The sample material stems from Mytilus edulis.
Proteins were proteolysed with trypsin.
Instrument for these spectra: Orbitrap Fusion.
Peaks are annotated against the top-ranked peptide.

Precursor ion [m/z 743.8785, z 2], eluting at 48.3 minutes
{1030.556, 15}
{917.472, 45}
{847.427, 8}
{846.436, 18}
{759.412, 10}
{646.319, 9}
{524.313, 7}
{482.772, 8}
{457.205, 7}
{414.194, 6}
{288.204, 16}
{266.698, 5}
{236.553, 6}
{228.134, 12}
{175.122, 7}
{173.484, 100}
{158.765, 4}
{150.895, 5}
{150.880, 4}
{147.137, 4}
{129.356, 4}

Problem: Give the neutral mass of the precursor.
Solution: 1485.742 Da, i.e. (m/z − 1.00728) × 2.

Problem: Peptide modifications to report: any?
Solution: No, none to report.

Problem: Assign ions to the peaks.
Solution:
175.122 → y1
288.204 → y2
646.319 → y5
846.436 → y7
917.472 → y8
1030.556 → y9
228.134 → b2
457.205 → b4

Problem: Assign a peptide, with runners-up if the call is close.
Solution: LNNDIASLDDQLR (99%)